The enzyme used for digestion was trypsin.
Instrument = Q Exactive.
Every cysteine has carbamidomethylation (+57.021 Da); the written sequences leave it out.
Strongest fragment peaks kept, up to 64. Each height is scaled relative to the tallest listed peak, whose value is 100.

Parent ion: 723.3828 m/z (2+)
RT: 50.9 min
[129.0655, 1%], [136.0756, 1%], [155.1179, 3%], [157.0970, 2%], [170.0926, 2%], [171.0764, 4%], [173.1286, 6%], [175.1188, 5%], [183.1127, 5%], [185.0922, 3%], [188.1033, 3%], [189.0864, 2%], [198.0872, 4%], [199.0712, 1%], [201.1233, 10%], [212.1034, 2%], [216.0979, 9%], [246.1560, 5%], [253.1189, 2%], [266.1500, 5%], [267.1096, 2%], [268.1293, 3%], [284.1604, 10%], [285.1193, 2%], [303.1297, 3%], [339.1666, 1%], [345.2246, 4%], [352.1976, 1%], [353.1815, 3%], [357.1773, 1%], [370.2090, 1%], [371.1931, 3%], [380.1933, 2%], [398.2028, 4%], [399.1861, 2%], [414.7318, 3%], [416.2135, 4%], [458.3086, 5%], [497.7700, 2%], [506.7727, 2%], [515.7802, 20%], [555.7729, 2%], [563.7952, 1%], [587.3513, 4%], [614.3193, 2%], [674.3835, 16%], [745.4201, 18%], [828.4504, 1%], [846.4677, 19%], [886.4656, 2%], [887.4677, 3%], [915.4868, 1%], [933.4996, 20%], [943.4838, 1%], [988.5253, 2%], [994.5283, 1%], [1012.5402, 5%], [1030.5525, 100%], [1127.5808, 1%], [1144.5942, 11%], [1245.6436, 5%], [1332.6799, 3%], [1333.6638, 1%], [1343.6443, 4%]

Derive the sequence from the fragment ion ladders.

The precursor has m/z 723.3828 and charge 2+, which gives a neutral mass of 1444.751 Da.

Starting from water plus a proton (19.018), the y series reads from the C-terminus:
y1 175.1188: +156.1010 = R
y2 246.1560: +71.0372 = A
y3 345.2246: +99.0686 = V
y4 458.3086: +113.0840 = L/I
y5 587.3513: +129.0427 = E
y6 674.3835: +87.0322 = S
y7 745.4201: +71.0366 = A
y8 846.4677: +101.0476 = T
y9 933.4996: +87.0319 = S
y10 1030.5525: +97.0529 = P
y11 1144.5942: +114.0417 = N
y12 1245.6436: +101.0494 = T
y13 1332.6799: +87.0363 = S
MH+ minus the last y ion: 113.08 = L/I

The b-ion series, read from the N-terminus, with a start of 1.007 (one proton):
b2 201.1233: +200.1160 = maybe L/I + S, or T + V; order not shown
b4 416.2135: +215.0902 = maybe N + T, or Q + S; order not shown

Matched peptide: LSTNPSTASELVAR. Calculated mass: 1444.752 Da. The masses do not tell L from I, so that choice is not read from the ladders.

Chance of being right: 99%
Ions assigned: 157.0970 -> internal-PS-CO, 171.0764 -> internal-ST-H2O, 173.1286 -> a2, 175.1188 -> y1, 183.1127 -> b2-H2O, 185.0922 -> internal-PS, 188.1033 -> internal-TN-CO, 189.0864 -> internal-ST, 198.0872 -> internal-TN-H2O, 201.1233 -> b2, 212.1034 -> internal-NP, 216.0979 -> internal-TN, 246.1560 -> y2, 284.1604 -> b3-H2O, 285.1193 -> internal-STN-H2O, 303.1297 -> internal-STN, 345.2246 -> y3, 357.1773 -> internal-PSTA, 398.2028 -> b4-H2O, 399.1861 -> b4-NH3, 414.7318 -> y8-H2O^2, 416.2135 -> b4, 458.3086 -> y4, 506.7727 -> y10-H2O^2, 515.7802 -> y10^2, 563.7952 -> y11-H2O^2, 587.3513 -> y5, 614.3193 -> y12-H2O^2, 674.3835 -> y6, 745.4201 -> y7, 828.4504 -> y8-H2O, 846.4677 -> y8, 915.4868 -> y9-H2O, 933.4996 -> y9, 1012.5402 -> y10-H2O, 1030.5525 -> y10, 1144.5942 -> y11, 1245.6436 -> y12, 1332.6799 -> y13